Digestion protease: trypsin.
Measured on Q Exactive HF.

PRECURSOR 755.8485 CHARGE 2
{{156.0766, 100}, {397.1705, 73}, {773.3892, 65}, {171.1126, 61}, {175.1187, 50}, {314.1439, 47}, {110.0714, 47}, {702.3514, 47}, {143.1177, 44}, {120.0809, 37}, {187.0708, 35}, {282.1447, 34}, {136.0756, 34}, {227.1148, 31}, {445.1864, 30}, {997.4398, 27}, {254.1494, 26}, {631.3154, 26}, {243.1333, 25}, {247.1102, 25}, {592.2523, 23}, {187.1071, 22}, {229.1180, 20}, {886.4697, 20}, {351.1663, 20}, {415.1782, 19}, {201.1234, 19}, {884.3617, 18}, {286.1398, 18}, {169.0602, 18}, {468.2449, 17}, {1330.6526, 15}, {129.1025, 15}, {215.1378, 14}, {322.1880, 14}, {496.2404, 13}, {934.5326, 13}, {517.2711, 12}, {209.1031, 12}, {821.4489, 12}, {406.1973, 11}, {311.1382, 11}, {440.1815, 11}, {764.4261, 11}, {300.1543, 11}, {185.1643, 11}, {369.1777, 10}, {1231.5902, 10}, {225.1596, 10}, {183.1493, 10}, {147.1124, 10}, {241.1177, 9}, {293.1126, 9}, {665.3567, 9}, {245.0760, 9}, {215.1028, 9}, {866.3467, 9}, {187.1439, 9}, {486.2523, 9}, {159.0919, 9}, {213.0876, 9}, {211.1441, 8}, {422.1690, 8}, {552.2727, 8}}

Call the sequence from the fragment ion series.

Precursor: m/z 755.8485; charge: 2+; neutral mass: 1509.682 Da.

y ions read from the C-terminal end; the starting point is water plus a proton (19.018):
y1 156.0766: +137.0588 = H
y2 227.1148: +71.0382 = A
y3 314.1439: +87.0291 = S
y4 445.1864: +131.0425 = M
y5 592.2523: +147.0659 = F
y7 884.3617: +292.1094 = possibly E + Y
y8 997.4398: +113.0781 = L/I
How far from the last y ion to MH+? 513.25 = an unresolved gap

b ladder as read from the N-terminus, with a proton (1.007) as the base:
b? 187.0708: +186.0635 = possibly W, or A + D, or E + G
b? 300.1543: +113.0835 = L/I
b? 415.1782: +115.0239 = D

b 415.1782 plus y 997.4398 differs from the neutral mass plus two protons by 99.08 = V

So far the sequence reads {186.0635}LDVL{292.1094}FMSAH, with masses in place of the unread parts. Each L may be isoleucine.

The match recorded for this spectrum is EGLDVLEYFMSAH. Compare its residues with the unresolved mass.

EG accounts for the 186.0635 gap (calc. 186.064).
EY accounts for the 292.1094 gap (calc. 292.106).
The peptide's calculated mass is 1509.681 Da.

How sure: very strong
Fragment annotation: imm(H) at 110.07 | imm(F) at 120.08 | imm(Y) at 136.08 | internal GL-28 at 143.12 | y1 at 156.08 | b2-18 at 169.06 | internal GL at 171.11 | b2 at 187.07 | internal DV-28 at 187.11 | internal LD-28 at 201.12 | y2-18 at 209.10 | internal DV at 215.10 | internal LE-28 at 215.14 | y2 at 227.11 | internal LD at 229.12 | internal LE at 243.13 | b3-18 at 282.14 | internal GLD at 286.14 | internal EY at 293.11 | b3 at 300.15 | internal YF at 311.14 | y3 at 314.14 | b4-18 at 397.17 | internal LEY at 406.20 | b4 at 415.18 | internal EYF-18 at 422.17 | internal EYF at 440.18 | y4 at 445.19 | b5-18 at 496.24 | y5 at 592.25 | y7-18 at 866.35 | y7 at 884.36 | y8 at 997.44